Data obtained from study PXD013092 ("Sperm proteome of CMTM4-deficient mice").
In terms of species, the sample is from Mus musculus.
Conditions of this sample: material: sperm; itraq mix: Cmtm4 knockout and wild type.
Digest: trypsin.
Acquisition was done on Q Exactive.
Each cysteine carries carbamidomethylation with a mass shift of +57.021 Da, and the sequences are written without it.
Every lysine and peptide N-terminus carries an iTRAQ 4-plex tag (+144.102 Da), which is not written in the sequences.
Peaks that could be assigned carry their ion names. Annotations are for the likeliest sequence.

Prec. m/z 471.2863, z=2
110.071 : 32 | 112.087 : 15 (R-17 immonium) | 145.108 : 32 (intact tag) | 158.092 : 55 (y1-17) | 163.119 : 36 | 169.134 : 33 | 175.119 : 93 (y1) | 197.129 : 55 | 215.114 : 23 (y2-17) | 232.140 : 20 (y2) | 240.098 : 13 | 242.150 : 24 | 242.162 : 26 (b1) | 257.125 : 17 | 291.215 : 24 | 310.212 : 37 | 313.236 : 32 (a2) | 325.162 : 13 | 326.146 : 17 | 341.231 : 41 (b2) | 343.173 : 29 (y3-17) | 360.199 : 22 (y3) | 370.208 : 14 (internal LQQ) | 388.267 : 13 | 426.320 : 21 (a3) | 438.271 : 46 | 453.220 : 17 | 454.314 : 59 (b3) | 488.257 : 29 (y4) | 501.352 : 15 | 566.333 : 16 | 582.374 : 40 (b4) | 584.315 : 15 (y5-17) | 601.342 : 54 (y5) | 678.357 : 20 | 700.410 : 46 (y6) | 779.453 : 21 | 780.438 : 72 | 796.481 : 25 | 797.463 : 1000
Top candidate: PVLQQGR, probability 99%
Modifications: only the fixed ones; Error: +0.5 ppm; Explained intensity: 30%; Cleavages seen: 6 of 6; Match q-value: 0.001; Stretches of unproven order: none